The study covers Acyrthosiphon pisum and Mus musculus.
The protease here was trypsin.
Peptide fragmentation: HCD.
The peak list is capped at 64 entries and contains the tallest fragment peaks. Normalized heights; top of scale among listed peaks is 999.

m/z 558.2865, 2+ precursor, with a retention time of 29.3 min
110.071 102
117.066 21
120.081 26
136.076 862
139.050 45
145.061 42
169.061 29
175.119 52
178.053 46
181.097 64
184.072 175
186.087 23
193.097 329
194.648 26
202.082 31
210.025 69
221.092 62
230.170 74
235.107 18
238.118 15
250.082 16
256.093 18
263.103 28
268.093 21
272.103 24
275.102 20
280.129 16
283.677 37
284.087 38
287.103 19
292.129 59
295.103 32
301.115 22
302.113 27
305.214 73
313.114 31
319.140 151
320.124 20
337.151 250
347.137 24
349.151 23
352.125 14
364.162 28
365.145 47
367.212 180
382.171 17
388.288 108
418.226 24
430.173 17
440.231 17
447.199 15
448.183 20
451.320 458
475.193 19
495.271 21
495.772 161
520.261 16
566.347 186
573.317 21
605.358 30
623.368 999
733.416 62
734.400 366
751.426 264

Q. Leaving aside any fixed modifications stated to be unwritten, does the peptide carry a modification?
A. Yes. Modification entry: a TMTpro tag on K8.

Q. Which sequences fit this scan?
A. GSGYQGDK(+304.21) (0.99)

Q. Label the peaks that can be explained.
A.
451.320	y1
566.347	y2
623.368	y3
751.426	y4
145.061	b2
202.082	b3
365.145	b4
605.358	y3-H2O
733.416	y4-H2O
734.400	y4-NH3
367.212	y4-H2O(2+)
184.072	b3-H2O
347.137	b4-H2O
475.193	b5-H2O
117.066	a2
337.151	a4
186.087	QG internal
193.097	GY-CO internal
221.092	GY internal
292.129	YQ internal
301.115	QGD internal
349.151	GYQ internal
136.076	immonium Y
305.214	tag ion

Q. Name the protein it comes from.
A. Dipeptidyl peptidase 4 (Dpp4, P28843, Mus musculus), residues 576 to 583.

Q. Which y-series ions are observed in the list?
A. y1, y2, y3 and y4.

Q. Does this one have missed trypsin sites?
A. Zero missed sites.